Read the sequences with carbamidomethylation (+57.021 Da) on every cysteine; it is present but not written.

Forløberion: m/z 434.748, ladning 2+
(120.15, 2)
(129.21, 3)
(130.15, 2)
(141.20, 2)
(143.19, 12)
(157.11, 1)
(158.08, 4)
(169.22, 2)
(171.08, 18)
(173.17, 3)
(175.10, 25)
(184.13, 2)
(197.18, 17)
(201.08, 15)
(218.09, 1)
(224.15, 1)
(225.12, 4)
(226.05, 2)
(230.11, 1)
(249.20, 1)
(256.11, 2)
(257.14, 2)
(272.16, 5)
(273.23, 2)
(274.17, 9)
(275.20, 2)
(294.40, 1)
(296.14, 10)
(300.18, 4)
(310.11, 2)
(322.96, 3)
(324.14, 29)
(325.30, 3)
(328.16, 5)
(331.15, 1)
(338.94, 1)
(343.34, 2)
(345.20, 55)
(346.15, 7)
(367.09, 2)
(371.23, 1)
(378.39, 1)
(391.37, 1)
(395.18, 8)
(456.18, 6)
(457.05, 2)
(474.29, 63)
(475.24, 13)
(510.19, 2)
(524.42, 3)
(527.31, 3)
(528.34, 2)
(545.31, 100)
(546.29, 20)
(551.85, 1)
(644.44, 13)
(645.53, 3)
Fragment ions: 175.10 is y1 +R, 274.17 is y2 +V, 345.20 is y3 +A, 474.29 is y4 +E, 545.31 is y5 +A, 644.44 is y6 +V, 225.12 is b2 +[Gln->pyro-Glu]-QI, 324.14 is b3 +V, 395.18 is b4 +A, 158.08 is y1-17, 257.14 is y2-17, 328.16 is y3-17, 456.18 is y4-18, 527.31 is y5-18, 197.18 is a2, 296.14 is a3, 457.05 is y4-18 iso1, 475.24 is y4 iso1, 546.29 is y5 iso1, 645.53 is y6 iso1
Best hit: [Gln->pyro-Glu]-QIVAEAVR
Probability: 99%
Mods: cyclisation to pyroglutamate on the N-terminus; Theoretical neutral mass: 867.4814 Da; Bonds covered: 6 of 7; Taxon: Methylorubrum extorquens; Residues whose order the peaks leave open: Q1-I2

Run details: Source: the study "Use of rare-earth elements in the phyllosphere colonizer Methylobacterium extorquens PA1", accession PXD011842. Taxon: Methylorubrum extorquens PA1. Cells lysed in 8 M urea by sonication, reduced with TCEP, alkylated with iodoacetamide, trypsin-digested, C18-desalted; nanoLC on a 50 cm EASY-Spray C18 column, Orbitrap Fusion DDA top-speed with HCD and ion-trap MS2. Proteolysis: trypsin. Fragmentation: HCD; instrument: Orbitrap Fusion. Low-resolution MS/MS; allow 0.5 m/z on fragment masses.